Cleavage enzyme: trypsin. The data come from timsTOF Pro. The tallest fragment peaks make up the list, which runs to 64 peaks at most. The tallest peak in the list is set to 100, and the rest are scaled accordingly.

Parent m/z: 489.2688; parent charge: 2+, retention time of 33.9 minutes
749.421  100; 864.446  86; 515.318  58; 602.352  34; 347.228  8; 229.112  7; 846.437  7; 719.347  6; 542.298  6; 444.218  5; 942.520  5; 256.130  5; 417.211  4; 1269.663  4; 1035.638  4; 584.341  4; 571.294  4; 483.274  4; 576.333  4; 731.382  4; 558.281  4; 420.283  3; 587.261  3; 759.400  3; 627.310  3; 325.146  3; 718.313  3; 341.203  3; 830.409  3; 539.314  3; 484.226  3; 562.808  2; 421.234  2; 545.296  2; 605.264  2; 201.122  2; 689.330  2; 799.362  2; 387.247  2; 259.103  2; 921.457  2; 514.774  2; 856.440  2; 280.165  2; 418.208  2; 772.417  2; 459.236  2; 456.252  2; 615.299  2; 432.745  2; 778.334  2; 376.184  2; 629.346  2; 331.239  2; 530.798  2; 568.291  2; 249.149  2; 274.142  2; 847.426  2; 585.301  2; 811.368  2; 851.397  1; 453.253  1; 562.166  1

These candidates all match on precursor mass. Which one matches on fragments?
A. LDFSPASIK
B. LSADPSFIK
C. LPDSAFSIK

Candidate A. Matching b and y ions: 6 for A, 2 for B and 2 for C.

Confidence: 99%
Assignments: a2 = 201.122 | internal SPA = 256.130 | y3 = 347.228 | b3 = 376.184 | y5 = 515.318 | y6-H2O = 584.341 | y6 = 602.352 | y7 = 749.421 | y8-H2O = 846.437 | y8-NH3 = 847.426 | y8 = 864.446